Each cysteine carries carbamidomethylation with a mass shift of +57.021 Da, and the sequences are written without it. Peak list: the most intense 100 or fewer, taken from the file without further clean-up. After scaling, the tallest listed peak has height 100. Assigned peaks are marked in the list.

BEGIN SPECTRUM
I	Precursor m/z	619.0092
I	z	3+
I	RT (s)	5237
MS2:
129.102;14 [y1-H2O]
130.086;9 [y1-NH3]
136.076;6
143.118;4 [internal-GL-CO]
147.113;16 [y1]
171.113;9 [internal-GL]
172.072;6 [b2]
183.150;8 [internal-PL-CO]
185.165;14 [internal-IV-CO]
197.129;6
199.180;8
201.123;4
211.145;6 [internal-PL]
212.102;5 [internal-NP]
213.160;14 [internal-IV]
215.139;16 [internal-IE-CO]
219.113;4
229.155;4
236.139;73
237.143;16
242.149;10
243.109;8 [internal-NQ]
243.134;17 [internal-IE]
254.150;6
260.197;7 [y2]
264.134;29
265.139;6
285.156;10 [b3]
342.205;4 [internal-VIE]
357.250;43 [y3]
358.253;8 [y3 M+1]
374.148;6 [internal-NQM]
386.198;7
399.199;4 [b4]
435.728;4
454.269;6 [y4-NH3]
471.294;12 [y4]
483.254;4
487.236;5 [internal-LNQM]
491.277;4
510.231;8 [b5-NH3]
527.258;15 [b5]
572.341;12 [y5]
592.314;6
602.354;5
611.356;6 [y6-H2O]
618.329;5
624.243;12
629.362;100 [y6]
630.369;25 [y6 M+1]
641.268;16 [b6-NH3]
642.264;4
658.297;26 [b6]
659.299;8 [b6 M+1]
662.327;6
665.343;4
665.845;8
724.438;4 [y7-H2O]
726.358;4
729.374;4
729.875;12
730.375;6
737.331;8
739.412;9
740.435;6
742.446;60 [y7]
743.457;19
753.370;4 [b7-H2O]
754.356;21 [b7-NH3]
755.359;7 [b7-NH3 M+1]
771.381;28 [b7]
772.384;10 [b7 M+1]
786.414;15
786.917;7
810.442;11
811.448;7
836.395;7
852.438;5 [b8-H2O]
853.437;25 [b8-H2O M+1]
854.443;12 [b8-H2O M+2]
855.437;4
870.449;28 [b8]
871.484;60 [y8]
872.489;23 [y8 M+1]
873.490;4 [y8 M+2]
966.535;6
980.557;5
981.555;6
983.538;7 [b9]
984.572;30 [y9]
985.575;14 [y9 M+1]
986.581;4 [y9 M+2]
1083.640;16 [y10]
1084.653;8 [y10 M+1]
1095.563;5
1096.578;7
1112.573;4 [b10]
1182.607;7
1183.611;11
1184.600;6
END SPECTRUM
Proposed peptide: NGLNQMIVIELGTNPLK selected as M+1 - probable, 90%
Modified residues: none | Elemental formula: C81H140N22O25S | Theoretical neutral mass: 1853.0081 Da | Measured neutral mass: 1854.006 Da (M+1 peak)

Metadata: In terms of species, the sample is from Homo sapiens. Experimental condition: material: lung tissue; clinical group: adjacent non-malignant lung tissue; method: nanoLC-MS/MS, Q Exactive Plus, data-dependent, label-free. Peptide fragmentation: HCD.